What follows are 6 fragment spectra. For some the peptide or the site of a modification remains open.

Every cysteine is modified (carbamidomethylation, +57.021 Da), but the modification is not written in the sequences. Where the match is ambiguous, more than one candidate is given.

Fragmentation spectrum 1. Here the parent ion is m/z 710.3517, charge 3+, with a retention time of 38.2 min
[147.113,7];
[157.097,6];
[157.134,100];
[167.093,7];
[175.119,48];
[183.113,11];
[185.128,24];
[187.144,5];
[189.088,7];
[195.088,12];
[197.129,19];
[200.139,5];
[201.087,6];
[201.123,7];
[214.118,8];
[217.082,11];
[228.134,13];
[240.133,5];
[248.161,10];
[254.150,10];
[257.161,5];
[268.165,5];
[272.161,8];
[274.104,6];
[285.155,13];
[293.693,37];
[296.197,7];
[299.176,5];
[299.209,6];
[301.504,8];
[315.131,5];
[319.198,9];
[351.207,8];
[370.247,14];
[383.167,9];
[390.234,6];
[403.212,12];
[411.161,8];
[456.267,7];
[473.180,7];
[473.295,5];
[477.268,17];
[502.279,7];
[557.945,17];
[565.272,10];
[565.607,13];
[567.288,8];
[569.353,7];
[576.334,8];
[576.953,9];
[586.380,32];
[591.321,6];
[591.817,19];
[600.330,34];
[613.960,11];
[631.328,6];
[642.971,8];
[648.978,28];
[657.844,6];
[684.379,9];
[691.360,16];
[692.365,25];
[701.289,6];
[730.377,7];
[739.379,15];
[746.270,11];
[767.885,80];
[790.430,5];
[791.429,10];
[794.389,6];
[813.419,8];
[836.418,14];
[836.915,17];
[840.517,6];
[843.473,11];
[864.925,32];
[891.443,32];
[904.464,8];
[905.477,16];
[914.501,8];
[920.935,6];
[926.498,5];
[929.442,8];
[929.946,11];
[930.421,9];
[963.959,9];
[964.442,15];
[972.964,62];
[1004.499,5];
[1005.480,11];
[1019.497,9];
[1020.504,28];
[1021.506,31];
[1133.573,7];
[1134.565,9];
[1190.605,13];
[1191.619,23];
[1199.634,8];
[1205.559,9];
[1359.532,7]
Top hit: AISEGHGYDQQLEDLAARR, probability 0.99
Theoretical neutral mass: 2128.0297 Da
From protein: Transaldolase (tal, A0ABY6I3E7)
Precursor neutral mass: 2128.033 Da
Assignments: 175.119 y1, 473.295 y4, 586.380 y5, 293.693 y5++, 351.207 y6++, 600.330 y10++, 657.844 y11++, 739.379 y12++, 767.885 y13++, 836.418 y14++, 864.925 y15++, 929.442 y16++, 972.964 y17++, 648.978 y17+++, 185.128 b2, 272.161 b3, 456.267 y4-NH3, 569.353 y5-NH3, 684.379 y6-NH3, 813.419 y7-NH3, 926.498 y8-NH3, 591.321 y10-H2O++, 591.817 y10-NH3++, 920.935 y16-NH3++, 963.959 y17-H2O++, 964.442 y17-NH3++, 1020.504 y18-H2O++, 254.150 b3-H2O, 157.134 a2, 167.093 GH-CO internal, 183.113 IS-H2O internal, 189.088 SE-CO internal, 195.088 GH internal, 201.123 IS internal, 217.082 SE internal, 274.104 SEG internal, 411.161 SEGH internal, 473.180 HGYD internal, 836.915 y14++ iso1, 929.946 y16++ iso1
Looks chimeric with: AGVGLDNVDVSAATK (2+), giving 147.113 y1, 228.134 b3, 248.161 y2, 285.155 b4, 319.198 y3, 390.234 y4, 477.268 y5, 576.334 y6, 691.360 y7, 790.430 y8, 1019.497 y10

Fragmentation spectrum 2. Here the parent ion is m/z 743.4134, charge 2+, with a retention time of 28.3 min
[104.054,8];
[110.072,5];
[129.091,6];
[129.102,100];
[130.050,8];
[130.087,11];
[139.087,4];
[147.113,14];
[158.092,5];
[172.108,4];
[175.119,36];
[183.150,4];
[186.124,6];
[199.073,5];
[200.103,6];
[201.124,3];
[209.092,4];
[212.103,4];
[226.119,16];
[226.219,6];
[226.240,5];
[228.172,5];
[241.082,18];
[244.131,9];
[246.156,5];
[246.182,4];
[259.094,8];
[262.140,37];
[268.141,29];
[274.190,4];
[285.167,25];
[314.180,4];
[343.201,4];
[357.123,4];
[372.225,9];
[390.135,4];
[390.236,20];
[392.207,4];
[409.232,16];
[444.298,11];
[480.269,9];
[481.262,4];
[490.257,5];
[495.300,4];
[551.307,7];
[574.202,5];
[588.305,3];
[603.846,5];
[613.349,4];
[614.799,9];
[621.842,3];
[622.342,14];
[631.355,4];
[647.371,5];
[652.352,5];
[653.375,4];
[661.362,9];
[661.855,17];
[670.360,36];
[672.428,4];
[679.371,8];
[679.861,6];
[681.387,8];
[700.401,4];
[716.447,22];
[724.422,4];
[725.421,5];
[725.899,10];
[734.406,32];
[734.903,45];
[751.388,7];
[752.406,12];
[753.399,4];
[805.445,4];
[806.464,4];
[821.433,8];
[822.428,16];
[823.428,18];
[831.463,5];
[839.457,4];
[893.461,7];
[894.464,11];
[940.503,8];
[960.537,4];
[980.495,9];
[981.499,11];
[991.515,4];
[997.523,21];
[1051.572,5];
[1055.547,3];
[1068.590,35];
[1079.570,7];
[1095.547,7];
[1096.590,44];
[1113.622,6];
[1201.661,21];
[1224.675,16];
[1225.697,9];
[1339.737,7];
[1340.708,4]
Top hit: QRPLWASTGVKDK, probability 0.99
Theoretical neutral mass: 1484.8100 Da
From protein: Transaldolase (tal, A0ABY6I3E7)
Precursor neutral mass: 1484.812 Da
Assignments: 147.113 y1, 262.140 y2, 390.236 y3, 647.371 y6, 734.406 y7, 805.445 y8, 991.515 y9, 1201.661 y11, 679.371 y12++, 285.167 b2, 495.300 b4, 681.387 b5, 839.457 b7, 940.503 b8, 997.523 b9, 1096.590 b10, 1224.675 b11, 1339.737 b12, 670.360 b12++, 129.102 y1-H2O, 130.087 y1-NH3, 244.131 y2-H2O, 372.225 y3-H2O, 268.141 b2-NH3, 821.433 b7-H2O, 822.428 b7-NH3, 980.495 b9-NH3, 490.257 b9-H2O++, 1079.570 b10-NH3, 603.846 b11-H2O++, 661.362 b12-H2O++, 661.855 b12-NH3++, 1068.590 a10, 734.903 precursor-NH3++, 228.172 VK internal, 981.499 b9-NH3 iso1

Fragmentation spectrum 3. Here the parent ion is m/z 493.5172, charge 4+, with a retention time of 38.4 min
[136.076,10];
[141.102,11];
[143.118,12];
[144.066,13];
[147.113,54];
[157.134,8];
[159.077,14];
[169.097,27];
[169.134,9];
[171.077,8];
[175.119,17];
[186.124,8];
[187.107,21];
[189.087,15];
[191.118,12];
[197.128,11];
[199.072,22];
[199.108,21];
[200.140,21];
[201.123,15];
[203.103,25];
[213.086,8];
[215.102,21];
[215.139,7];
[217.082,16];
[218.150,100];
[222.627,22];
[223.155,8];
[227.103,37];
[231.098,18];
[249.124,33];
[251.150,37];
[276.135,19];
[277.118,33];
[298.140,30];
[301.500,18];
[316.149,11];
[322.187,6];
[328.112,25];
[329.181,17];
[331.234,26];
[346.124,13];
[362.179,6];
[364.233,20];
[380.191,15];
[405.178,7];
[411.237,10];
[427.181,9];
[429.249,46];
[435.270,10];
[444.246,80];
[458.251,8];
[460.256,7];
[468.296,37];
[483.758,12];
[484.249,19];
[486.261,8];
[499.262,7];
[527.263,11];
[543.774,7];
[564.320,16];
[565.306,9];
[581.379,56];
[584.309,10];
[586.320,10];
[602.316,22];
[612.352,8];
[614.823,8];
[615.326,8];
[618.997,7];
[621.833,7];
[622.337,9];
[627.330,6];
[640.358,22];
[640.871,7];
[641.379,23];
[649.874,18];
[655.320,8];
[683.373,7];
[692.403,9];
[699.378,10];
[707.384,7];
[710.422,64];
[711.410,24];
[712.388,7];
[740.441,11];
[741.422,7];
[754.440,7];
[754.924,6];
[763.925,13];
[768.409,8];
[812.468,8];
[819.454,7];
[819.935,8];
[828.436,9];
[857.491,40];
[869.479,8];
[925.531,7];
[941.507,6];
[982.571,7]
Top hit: VDTEIDKRLDALGTPEAK, probability 0.50; else VDTEIDKRIDALGTPEAK, probability 0.50
The I/L forms fit the peaks equally well.
Precursor neutral mass: 1970.040 Da
Assignments for the first candidate: 147.113 y1, 218.150 y2, 444.246 y4, 222.627 y4++, 602.316 y6, 649.874 y12++, 707.384 y13++, 763.925 y14++, 586.320 y16+++, 215.102 b2, 316.149 b3, 200.140 y2-H2O, 201.123 y2-NH3, 329.181 y3-H2O, 584.309 y6-H2O, 499.262 y10-NH3++, 640.871 y12-H2O++, 754.924 y14-H2O++, 819.454 y15-H2O++, 819.935 y15-NH3++, 298.140 b3-H2O, 427.181 b4-H2O, 187.107 a2, 328.112 DTE-H2O internal, 346.124 DTE internal

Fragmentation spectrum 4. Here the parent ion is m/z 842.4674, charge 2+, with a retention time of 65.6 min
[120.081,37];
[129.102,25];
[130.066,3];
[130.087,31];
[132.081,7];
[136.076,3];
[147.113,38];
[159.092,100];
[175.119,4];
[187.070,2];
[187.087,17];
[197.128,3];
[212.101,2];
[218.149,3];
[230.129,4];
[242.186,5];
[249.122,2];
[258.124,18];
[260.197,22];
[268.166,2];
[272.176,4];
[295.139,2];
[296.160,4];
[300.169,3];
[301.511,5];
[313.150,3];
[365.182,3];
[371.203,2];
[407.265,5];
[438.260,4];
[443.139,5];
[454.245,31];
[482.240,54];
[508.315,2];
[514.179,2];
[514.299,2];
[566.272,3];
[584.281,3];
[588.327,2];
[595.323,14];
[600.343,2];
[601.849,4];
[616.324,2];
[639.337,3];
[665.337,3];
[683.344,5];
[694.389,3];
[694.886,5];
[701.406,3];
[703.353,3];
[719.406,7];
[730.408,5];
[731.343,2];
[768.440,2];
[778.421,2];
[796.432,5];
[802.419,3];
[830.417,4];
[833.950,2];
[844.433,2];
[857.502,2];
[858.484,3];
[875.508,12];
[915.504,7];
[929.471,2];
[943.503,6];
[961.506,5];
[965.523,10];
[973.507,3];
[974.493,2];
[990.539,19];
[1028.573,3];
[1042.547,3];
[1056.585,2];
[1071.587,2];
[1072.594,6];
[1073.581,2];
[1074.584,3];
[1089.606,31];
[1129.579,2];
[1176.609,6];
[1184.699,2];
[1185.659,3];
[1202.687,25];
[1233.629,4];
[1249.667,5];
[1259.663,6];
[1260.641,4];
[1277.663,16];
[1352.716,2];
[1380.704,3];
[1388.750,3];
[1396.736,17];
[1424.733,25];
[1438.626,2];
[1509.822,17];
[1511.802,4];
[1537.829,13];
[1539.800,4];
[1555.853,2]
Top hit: (pyro)-QLAWLVDRPNTFIK, probability 0.99
Theoretical neutral mass: 1682.9144 Da
From protein: Transaldolase (tal, A0ABY6I3E7)
Precursor neutral mass: 1682.920 Da
Assignments: 147.113 y1, 260.197 y2, 407.265 y3, 508.315 y4, 719.406 y6, 875.508 y7, 438.260 y7++, 990.539 y8, 1089.606 y9, 1202.687 y10, 601.849 y10++, 1388.750 y11, 694.886 y11++, 730.408 y12++, 296.160 b3, 482.240 b4, 595.323 b5, 694.389 b6, 965.523 b8, 1176.609 b10, 1277.663 b11, 639.337 b11++, 1424.733 b12, 1537.829 b13, 129.102 y1-H2O, 130.087 y1-NH3, 242.186 y2-H2O, 701.406 y6-H2O, 857.502 y7-H2O, 858.484 y7-NH3, 973.507 y8-NH3, 1071.587 y9-H2O, 1072.594 y9-NH3, 1185.659 y10-NH3, 1555.853 y13-NH3, 1259.663 b11-H2O, 1260.641 b11-NH3, 197.128 a2, 268.166 a3, 454.245 a4, 1249.667 a11, 1396.736 a12, 1509.822 a13, 833.950 precursor-NH3++, 212.101 PN internal, 230.129 AW-CO internal, 249.122 TF internal, 258.124 AW internal, 272.176 WL-CO internal, 295.139 PNT-H2O internal, 300.169 WL internal, 313.150 PNT internal, 371.203 VDR internal, 120.081 imm F, 159.092 imm W

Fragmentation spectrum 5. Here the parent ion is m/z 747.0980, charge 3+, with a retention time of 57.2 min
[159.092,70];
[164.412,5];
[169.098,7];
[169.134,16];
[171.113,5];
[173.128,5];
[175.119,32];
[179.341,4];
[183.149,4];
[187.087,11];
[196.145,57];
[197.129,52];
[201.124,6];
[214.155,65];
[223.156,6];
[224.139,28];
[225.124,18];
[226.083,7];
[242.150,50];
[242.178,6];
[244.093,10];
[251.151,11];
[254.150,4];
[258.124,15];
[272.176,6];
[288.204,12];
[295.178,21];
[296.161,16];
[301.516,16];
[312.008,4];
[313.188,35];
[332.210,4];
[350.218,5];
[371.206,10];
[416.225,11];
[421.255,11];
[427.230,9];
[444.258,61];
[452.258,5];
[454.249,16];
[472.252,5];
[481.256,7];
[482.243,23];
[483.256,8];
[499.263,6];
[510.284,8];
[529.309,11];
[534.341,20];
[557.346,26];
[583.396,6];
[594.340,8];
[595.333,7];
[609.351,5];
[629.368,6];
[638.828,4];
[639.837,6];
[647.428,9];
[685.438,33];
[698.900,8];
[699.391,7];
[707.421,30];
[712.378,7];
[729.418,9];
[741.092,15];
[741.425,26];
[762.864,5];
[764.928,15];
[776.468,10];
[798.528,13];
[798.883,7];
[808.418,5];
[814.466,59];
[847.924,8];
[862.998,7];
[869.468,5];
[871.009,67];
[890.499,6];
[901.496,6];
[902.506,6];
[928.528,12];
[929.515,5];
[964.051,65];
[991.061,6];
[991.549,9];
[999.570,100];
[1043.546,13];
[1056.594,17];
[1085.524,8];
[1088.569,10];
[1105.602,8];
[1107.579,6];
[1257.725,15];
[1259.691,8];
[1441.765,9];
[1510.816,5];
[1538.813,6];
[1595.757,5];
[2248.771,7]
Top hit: QLAWLVDRPNTFIKIPATR, probability 0.99
Theoretical neutral mass: 2238.2637 Da
From protein: Transaldolase (tal, A0ABY6I3E7)
Precursor neutral mass: 2238.272 Da
Assignments: 175.119 y1, 444.258 y4, 557.346 y5, 685.438 y6, 798.528 y7, 1257.725 y11, 629.368 y11++, 707.421 y12++, 764.928 y13++, 814.466 y14++, 871.009 y15++, 964.051 y16++, 999.570 y17++, 242.150 b2, 313.188 b3, 499.263 b4, 1441.765 b12, 427.230 y4-NH3, 698.900 y12-NH3++, 991.061 y17-NH3++, 224.139 b2-H2O, 225.124 b2-NH3, 295.178 b3-H2O, 296.161 b3-NH3, 481.256 b4-H2O, 482.243 b4-NH3, 594.340 b5-H2O, 595.333 b5-NH3, 483.256 b8-NH3++, 712.378 b12-H2O++, 214.155 a2, 741.092 precursor-H2O+++, 741.425 precursor-NH3+++, 169.098 PA internal, 258.124 AW internal, 371.206 LAW internal, 159.092 imm W

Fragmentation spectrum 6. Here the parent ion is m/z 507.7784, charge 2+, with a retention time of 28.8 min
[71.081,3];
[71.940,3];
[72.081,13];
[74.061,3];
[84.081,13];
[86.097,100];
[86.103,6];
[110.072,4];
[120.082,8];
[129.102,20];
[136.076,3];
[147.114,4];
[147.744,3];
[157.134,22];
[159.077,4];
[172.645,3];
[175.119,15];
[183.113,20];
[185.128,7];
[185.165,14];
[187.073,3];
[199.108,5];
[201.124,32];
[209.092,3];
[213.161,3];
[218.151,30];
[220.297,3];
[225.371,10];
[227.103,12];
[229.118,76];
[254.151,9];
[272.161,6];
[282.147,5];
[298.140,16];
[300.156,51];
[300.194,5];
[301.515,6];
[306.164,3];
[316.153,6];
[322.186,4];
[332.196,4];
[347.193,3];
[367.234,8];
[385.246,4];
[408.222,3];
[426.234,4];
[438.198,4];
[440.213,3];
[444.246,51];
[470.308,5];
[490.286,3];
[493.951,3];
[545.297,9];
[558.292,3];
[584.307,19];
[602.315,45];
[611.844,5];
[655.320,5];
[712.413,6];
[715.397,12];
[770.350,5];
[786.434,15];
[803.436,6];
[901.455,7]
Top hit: LDALGTPEAK, probability 0.50; else IDALGTPEAK, probability 0.50
The I/L forms fit the peaks equally well.
Precursor neutral mass: 1013.542 Da
Assignments for the first candidate: 147.114 y1, 218.151 y2, 347.193 y3, 444.246 y4, 545.297 y5, 602.315 y6, 715.397 y7, 786.434 y8, 901.455 y9, 229.118 b2, 300.156 b3, 129.102 y1-H2O, 426.234 y4-H2O, 584.307 y6-H2O, 282.147 b3-H2O, 201.124 a2, 272.161 a3, 157.134 AL-CO internal, 159.077 GT internal, 185.128 AL internal, 187.073 DA internal, 199.108 TP internal, 209.092 PE-H2O internal, 227.103 PE internal, 298.140 PEA internal, 74.061 imm T, 84.081 imm K-NH3, 86.097 imm L/I

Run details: Source organism: Streptomyces peucetius subsp. caesius. The industrial Streptomyces peucetius strain G001 was engineered with aclarubicin and rhodomycin pathway genes and a dnrS deletion to produce N,N-dimethylated anthracyclines. Label-free quantitative proteomics of the engineered strain MAG304, grown in E1 medium and harvested after 2, 3 or 4 days, was used to check whether the P450 DoxA is abundant enough. Proteolysis: trypsin. Acquisition: HCD on Q Exactive HF.